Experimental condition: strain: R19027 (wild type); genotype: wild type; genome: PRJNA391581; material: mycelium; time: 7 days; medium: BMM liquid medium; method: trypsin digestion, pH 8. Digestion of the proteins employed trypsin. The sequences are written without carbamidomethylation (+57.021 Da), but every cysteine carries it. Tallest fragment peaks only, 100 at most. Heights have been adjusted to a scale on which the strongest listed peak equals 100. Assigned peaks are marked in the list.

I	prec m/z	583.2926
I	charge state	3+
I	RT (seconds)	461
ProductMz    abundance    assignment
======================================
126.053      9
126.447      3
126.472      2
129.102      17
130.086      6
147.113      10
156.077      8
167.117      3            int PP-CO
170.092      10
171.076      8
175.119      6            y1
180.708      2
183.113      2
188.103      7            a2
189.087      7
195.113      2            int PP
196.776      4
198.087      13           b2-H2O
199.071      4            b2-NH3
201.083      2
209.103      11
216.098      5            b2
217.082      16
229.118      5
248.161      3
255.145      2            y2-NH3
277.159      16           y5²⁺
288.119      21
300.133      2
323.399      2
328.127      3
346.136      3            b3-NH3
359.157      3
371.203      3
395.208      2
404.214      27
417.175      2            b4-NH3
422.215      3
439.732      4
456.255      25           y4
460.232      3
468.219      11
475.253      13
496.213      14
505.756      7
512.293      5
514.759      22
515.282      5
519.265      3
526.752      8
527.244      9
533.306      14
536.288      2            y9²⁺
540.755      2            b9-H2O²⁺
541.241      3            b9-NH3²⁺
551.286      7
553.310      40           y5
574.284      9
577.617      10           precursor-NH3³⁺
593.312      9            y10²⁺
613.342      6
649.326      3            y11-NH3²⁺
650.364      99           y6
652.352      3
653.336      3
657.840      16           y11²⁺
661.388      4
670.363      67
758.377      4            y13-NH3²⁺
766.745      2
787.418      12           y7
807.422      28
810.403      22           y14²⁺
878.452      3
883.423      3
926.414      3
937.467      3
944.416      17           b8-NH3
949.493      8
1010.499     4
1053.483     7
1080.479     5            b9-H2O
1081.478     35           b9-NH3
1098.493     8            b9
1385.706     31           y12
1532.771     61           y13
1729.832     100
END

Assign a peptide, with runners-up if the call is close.
QSFAENQRHPPPSPR, 99%